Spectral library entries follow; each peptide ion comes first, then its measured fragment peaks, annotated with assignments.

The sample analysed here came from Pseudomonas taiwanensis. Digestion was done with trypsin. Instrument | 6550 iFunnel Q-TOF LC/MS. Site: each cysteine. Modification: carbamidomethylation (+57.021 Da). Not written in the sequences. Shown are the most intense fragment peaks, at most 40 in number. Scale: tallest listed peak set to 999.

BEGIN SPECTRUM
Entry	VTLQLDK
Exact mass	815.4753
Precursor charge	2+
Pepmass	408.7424
• 72.080	999 <V immonium>
• 86.096	351 <L/I immonium>
• 616.367	279 <y5>
• 173.129	248 <a2>
• 143.118	227
• 201.123	213 <b2>
• 717.414	145 <y6>
• 375.225	130 <y3>
• 262.138	111 <y2>
• 128.106	110
• 84.062	104
• 147.113	103 <y1>
• 187.143	87
• 171.132	86
• 120.081	84
• 73.082	83 <V immonium isotope>
• 101.070	79 <Q immonium>
• 387.241	75
• 130.086	68 <y1-NH3>
• 458.314	64
• 245.112	64 <y2-NH3>
• 400.244	57
• 199.106	54
• 74.059	53 <T immonium>
• 423.227	52
• 155.118	51
• 503.280	51 <y4>
• 183.114	49 <b2-H2O>
• 411.728	48
• 309.183	48
• 512.943	47
• 159.076	47
• 442.265	46 <b4>
• 405.177	45
• 394.525	44
• 337.829	44
• 277.632	43
• 399.740	43 <precursor-H2O++>
• 357.212	42 <y3-H2O>
• 260.095	42
END SPECTRUM
Confidence: very high, 99%

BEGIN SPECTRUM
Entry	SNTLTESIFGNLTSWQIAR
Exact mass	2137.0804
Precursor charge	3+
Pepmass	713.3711
• 320.123	999
• 814.464	817
• 86.096	757 <L/I immonium>
• 863.996	666
• 177.102	552
• 120.080	411 <F immonium>
• 419.192	394
• 72.080	360
• 205.097	339
• 770.950	330
• 584.363	258
• 971.044	249
• 391.197	243
• 175.119	176 <y1>
• 913.533	174
• 861.456	173 <y7>
• 303.130	156 <b3>
• 215.110	154
• 518.262	150
• 760.411	141 <y6>
• 70.064	133
• 583.859	127
• 490.267	123
• 171.124	112
• 187.107	105
• 805.960	102
• 147.111	92
• 246.156	85 <y2>
• 202.081	84 <b2>
• 359.237	84 <y3>
• 854.995	84
• 371.195	80
• 319.140	77 <FGN internal>
• 605.295	76
• 136.076	75
• 487.296	74 <y4>
• 183.148	72
• 673.378	69 <y5>
• 115.050	69
• 211.144	66
END SPECTRUM
Confidence: high, 90%